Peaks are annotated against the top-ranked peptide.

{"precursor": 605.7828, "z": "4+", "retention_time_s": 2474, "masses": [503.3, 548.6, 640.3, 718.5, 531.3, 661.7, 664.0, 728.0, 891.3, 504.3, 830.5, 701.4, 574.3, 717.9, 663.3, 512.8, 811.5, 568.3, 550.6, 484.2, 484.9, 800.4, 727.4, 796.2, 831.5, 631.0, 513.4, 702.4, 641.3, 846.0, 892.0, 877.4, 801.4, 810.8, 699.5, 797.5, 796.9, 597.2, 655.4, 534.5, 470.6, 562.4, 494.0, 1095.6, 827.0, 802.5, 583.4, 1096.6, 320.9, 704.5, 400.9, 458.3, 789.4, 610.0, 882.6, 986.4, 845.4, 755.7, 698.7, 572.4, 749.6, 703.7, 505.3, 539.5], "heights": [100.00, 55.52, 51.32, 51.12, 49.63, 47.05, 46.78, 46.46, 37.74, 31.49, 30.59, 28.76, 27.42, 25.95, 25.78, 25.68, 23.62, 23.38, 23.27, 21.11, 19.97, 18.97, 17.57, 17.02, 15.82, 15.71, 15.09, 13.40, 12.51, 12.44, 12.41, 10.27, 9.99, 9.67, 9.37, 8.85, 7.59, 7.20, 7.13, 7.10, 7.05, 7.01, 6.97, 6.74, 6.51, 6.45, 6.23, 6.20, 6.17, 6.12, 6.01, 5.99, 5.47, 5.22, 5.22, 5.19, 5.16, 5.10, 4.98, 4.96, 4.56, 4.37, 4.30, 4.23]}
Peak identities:
503.3	y4+
640.3	y5+
320.9	y5++
800.4	y6+
400.9	y6++
986.4	y7+
550.6	y8++
663.3	y10++
727.4	y12++
796.2	y13++
531.3	y13+++
574.3	y14+++
458.3	b2+
572.4	b3+
701.4	b4+
830.5	b5+
484.2	b6++
512.8	b7++
1095.6	b8+
548.6	b8++
661.7	b10++
717.9	b11++
810.8	b12++
891.3	b13++
504.3	y4+ isotope
641.3	y5+ isotope
702.4	b4+ isotope
801.4	y6+ isotope
831.5	b5+ isotope
Match: [TMT6plex]-VENEEHGAPELWC[Carbamidomethyl]HPAC[Carbamidomethyl]R
P(correct): 99%
Theoretical neutral mass: 2419.1000 Da
Precursor error: +0.8 ppm
Bonds covered: 12 of 17
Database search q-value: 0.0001
Source protein: F-box only protein 42 (FBXO42, Q6P3S6)
Order taken from the database: V1-E2, P9-E10, P15-R18

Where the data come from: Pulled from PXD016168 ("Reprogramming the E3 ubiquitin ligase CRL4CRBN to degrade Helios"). Source species: Homo sapiens. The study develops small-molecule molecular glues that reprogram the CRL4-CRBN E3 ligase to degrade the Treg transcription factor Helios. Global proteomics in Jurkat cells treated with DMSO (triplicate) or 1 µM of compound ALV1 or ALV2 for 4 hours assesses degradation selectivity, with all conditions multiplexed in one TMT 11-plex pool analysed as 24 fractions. Recorded for this sample: run type: fraction series; strain: Jurkat; material: cells; health: T-cell acute lymphoblastic leukemia cell line; time: 4 hours; tmt channels: vehicle (DMSO) x3, ALV1 1 µM, ALV2 1 µM; fraction: 10. Peptides were generated by digestion with trypsin. Instrument = Orbitrap Fusion Lumos; fragmentation = CID. Fragments were measured at unit resolution, so match them within 0.5 m/z.